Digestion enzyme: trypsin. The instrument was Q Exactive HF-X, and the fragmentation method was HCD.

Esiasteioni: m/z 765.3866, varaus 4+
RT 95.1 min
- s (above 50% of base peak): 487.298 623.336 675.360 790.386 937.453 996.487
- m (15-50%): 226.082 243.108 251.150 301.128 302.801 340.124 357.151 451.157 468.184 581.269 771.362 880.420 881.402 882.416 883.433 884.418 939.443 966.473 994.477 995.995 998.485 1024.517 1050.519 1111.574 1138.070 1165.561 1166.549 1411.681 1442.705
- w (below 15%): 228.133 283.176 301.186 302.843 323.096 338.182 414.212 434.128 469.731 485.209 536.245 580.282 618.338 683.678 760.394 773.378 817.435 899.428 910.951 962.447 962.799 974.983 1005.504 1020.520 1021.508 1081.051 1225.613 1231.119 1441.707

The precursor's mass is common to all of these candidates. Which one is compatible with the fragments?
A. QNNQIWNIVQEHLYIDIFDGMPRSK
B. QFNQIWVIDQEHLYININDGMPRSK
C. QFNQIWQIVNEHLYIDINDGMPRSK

Answer: A (QNNQIWNIVQEHLYIDIFDGMPRSK). b and y ion matches: 17 for A, 6 for B and 6 for C.

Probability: 0.99
Labelled peaks:
* 226.082 = b2-NH3
* 228.133 = internal-NI
* 243.108 = b2
* 251.150 = internal-HL
* 301.128 = internal-WN
* 338.182 = y6++
* 340.124 = b3-NH3
* 357.151 = b3
* 414.212 = internal-IWN
* 468.184 = b4-NH3
* 485.209 = b4
* 487.298 = y4
* 580.282 = b5-H2O
* 581.269 = b5-NH3
* 618.338 = y5
* 675.360 = y6
* 790.386 = y7
* 910.951 = y15++
* 937.453 = y8
* 966.473 = y16-NH3++
* 974.983 = y16++
* 994.477 = b8-NH3
* 995.995 = b16-H2O++
* 996.487 = b16-NH3++
* 1024.517 = y17++
* 1081.051 = y18++
* 1138.070 = y19++
* 1165.561 = y10
* 1231.119 = y20++
* 1441.707 = y12
* 1442.705 = y12 M+1